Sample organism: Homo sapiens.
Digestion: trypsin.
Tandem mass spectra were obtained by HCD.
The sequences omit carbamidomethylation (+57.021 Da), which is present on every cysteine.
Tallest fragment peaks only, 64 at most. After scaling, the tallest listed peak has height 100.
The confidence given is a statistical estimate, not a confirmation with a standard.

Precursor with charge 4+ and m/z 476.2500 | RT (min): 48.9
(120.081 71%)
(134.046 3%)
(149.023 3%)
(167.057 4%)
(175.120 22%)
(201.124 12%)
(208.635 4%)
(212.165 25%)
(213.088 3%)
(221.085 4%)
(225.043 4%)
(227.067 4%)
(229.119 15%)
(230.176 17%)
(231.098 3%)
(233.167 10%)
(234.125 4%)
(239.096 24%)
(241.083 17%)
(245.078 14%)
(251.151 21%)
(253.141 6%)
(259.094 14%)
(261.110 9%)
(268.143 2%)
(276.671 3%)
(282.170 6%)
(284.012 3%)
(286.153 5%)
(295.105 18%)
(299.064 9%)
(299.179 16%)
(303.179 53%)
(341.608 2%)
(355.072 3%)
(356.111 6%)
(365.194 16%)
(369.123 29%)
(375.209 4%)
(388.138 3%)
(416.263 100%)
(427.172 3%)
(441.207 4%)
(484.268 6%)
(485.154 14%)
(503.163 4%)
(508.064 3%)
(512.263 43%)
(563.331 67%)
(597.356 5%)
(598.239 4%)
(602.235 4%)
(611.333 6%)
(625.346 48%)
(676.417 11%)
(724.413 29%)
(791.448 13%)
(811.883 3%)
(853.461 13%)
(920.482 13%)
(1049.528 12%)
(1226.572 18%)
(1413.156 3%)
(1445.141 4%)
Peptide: LHNFLVEEEDLFLQR
Est. probability: 99%
Mass error: +1.4 ppm; Protein: E3 ubiquitin-protein ligase TRIM4 (TRIM4, Q9C037); Location: 206-220
Explained peaks:
(120.081 71%) "Imm-F"
(134.046 3%) "n/a"
(149.023 3%) "n/a"
(167.057 4%) "n/a"
(175.120 22%) "y1+"
(201.124 12%) "VE-CO internal"
(208.635 4%) "y3++"
(212.165 25%) "n/a"
(213.088 3%) "n/a"
(221.085 4%) "n/a"
(225.043 4%) "n/a"
(227.067 4%) "ED-H2O internal"
(229.119 15%) "VE internal"
(230.176 17%) "n/a"
(231.098 3%) "EE-CO internal"
(233.167 10%) "n/a"
(234.125 4%) "n/a"
(239.096 24%) "n/a"
(241.083 17%) "EE-H2O internal"
(245.078 14%) "ED internal"
(251.151 21%) "b2+"
(253.141 6%) "n/a"
(259.094 14%) "EE internal"
(261.110 9%) "n/a"
(268.143 2%) "n/a"
(276.671 3%) "n/a"
(282.170 6%) "y4++"
(284.012 3%) "n/a"
(286.153 5%) "y2-NH3+"
(295.105 18%) "n/a"
(299.064 9%) "n/a"
(299.179 16%) "n/a"
(303.179 53%) "y2+"
(341.608 2%) "n/a"
(355.072 3%) "n/a"
(356.111 6%) "n/a"
(365.194 16%) "b3+"
(369.123 29%) "n/a"
(375.209 4%) "n/a"
(388.138 3%) "EEE internal"
(416.263 100%) "y3+"
(427.172 3%) "n/a"
(441.207 4%) "n/a"
(484.268 6%) "a4+"
(485.154 14%) "n/a"
(503.163 4%) "EEED internal"
(508.064 3%) "n/a"
(512.263 43%) "b4+"
(563.331 67%) "y4+"
(597.356 5%) "a5+"
(598.239 4%) "n/a"
(602.235 4%) "n/a"
(611.333 6%) "n/a"
(625.346 48%) "b5+"
(676.417 11%) "y5+"
(724.413 29%) "b6+"
(791.448 13%) "y6+"
(811.883 3%) "n/a"
(853.461 13%) "b7+"
(920.482 13%) "y7+"
(1049.528 12%) "y8+"
(1226.572 18%) "b10+"
(1413.156 3%) "n/a"
(1445.141 4%) "n/a"